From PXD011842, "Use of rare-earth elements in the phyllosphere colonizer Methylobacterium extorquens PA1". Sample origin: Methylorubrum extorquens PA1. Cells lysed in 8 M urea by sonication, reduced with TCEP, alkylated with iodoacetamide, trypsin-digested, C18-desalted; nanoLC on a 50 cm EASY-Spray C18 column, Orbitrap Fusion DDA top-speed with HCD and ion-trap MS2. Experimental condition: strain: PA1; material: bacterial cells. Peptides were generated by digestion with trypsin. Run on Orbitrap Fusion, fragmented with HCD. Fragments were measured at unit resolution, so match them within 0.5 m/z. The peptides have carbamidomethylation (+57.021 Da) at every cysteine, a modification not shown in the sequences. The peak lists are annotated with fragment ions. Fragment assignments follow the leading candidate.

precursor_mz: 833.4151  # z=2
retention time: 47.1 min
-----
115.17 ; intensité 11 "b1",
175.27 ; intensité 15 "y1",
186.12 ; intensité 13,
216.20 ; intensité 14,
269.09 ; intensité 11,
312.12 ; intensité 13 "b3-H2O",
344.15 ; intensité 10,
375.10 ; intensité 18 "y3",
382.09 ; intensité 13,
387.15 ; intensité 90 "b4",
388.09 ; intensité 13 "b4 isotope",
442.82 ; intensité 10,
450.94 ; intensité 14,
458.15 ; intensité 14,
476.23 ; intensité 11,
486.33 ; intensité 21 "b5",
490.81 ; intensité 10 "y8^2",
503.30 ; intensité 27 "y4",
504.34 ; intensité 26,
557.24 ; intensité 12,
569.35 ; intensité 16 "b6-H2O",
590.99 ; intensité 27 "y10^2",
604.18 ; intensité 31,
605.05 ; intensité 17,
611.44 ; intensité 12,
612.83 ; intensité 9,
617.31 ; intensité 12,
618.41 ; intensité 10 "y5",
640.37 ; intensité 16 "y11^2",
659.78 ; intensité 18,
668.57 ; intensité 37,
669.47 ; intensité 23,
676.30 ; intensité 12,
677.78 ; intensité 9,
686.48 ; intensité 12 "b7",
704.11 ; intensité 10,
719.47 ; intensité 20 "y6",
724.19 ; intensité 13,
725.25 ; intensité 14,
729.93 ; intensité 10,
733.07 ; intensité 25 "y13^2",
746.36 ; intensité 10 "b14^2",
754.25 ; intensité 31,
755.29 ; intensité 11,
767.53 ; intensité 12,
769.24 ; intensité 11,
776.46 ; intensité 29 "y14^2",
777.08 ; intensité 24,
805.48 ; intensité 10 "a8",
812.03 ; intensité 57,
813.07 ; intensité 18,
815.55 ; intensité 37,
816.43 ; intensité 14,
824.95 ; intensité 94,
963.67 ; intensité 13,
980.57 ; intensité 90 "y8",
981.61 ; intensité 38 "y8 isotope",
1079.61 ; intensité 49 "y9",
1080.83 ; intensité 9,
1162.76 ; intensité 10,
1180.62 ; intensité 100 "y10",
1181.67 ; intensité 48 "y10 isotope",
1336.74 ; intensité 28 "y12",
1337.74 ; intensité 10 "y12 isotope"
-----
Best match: [Carbamyl]-ASQGVTVFNTDKAER 85%; alternatively another sequence or form 15%
Molecular formula: C69H112N22O26
Precursor mass error: +2.3 ppm
Intensity explained: 51%
Bonds covered: 12 of 14